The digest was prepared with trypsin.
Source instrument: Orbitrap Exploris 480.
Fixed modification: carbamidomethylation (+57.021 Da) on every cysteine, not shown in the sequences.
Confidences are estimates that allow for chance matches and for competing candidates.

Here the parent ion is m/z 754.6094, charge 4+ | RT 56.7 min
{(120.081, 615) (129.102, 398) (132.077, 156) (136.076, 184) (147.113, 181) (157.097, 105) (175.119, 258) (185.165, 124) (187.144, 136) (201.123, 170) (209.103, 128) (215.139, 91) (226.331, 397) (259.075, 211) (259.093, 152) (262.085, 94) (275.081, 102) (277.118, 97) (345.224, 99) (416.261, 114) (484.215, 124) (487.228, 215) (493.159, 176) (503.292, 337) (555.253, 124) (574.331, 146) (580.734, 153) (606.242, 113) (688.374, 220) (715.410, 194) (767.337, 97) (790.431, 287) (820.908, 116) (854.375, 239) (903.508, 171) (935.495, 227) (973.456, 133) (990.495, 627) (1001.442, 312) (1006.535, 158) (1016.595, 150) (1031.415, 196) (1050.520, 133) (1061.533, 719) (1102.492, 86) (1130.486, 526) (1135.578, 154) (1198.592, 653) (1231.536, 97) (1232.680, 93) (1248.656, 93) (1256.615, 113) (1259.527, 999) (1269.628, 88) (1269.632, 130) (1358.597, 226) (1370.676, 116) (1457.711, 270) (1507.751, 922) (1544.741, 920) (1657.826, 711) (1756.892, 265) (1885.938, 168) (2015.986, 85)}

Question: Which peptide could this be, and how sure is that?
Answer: VGGTNHSGGSFEEVLSSTAHASSQNASAGIR (confidence 0.99)

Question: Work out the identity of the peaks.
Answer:
120.081  imm. F
129.102  a2
157.097  b2
175.119  y1
201.123  internal-LS
209.103  internal-AH
259.093  internal-EE
277.118  internal-FE
345.224  y3
416.261  y4
503.292  y5
574.331  y6
688.374  y7
767.337  b9
820.908  y17-NH3^2
854.375  b10
990.495  y10
1001.442  b11
1061.533  y11
1102.492  a12
1130.486  b12
1198.592  y12
1231.536  a13
1259.527  b13
1269.628  y13
1358.597  b14
1370.676  y14
1457.711  y15
1544.741  y16
1657.826  y17
1756.892  y18
1885.938  y19

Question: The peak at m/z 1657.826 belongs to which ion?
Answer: Assignment for m/z 1657.826: y17, i.e. the last 17 residues (LSSTAHASSQNASAGIR), charge 1+.